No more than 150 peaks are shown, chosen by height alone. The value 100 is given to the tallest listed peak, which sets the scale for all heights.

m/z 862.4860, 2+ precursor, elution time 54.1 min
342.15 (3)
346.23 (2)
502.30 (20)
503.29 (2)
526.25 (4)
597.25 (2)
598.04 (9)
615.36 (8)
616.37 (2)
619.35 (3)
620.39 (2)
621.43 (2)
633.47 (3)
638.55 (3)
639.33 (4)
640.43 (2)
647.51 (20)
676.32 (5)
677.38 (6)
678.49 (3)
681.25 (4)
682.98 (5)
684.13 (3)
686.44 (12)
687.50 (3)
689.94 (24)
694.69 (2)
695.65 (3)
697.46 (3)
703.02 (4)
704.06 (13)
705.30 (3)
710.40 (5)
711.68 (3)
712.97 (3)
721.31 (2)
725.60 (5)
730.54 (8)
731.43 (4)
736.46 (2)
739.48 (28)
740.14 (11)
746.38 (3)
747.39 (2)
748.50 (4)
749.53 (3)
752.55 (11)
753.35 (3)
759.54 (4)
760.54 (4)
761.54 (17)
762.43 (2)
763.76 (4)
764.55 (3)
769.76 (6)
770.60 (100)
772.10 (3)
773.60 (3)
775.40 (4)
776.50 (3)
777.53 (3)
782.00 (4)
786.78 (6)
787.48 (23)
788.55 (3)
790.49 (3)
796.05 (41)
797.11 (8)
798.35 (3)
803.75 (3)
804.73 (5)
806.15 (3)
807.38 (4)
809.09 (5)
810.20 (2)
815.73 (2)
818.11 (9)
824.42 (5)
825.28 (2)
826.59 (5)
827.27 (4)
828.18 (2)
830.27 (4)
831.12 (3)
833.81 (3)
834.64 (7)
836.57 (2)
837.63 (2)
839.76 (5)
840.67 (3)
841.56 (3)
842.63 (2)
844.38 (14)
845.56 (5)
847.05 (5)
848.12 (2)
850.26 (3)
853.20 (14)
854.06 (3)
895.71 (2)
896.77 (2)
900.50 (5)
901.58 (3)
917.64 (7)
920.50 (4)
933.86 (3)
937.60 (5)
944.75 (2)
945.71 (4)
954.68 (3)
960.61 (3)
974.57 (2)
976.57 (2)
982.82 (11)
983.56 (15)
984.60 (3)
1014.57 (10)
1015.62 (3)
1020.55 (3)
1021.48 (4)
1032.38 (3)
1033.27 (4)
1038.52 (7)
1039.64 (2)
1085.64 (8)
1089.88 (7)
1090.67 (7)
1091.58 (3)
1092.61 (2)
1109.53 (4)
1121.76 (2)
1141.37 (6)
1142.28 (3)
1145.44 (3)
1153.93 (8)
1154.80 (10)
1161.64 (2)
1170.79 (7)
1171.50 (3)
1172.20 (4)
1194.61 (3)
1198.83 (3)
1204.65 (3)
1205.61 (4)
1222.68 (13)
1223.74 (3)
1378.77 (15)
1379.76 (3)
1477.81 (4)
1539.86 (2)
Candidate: LAPEDLANLTALRVLD - 99%
Molecular formula: C76H130N20O25 | Error: +3.4 ppm | Cleavages seen: 12 of 15 | Observed mass: 1722.957 Da | Order taken from the database: L1-A2, P3-D5
Explained peaks: y14^2+ at 770.60 | b15^2+ at 796.05 | b14^2+ at 739.48 | b13^2+ at 689.94 | y7 at 787.48 | y4 at 502.30 | y14-H2O^2+ at 761.54 | b13 at 1378.77 | b12 at 1222.68 | y6 at 686.44 | y9 at 1014.57 | y5 at 615.36 | y10 at 1085.64 | b10 at 1038.52 | b9 at 937.60 | b7 at 710.40 | b8 at 824.42 | b14 at 1477.81 | b11 at 1109.53 | b5 at 526.25 | b6 at 639.33 | b8-NH3 at 807.38 | b9-NH3 at 920.50 | b12-NH3 at 1205.61 | b10-NH3 at 1021.48 | b13 iso1 at 1379.76 | b10-H2O at 1020.55 | b12-H2O at 1204.65 | y7 iso1 at 788.55 | y9 iso1 at 1015.62 | b12 iso1 at 1223.74 | y6 iso1 at 687.50 | b8 iso1 at 825.28 | y4 iso1 at 503.29 | y3 at 346.23 | y5 iso1 at 616.37 | b10 iso1 at 1039.64 | y14 at 1539.86 | b6 iso1 at 640.43

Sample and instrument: Recorded for this sample: run type: standard; material: synthetic tryptic peptide pool. Fragment spectra were generated by CID and measured on Orbitrap Fusion ETD. Fragment masses are of low resolution, good to about 0.5 m/z. Sample: chemically synthesised peptides.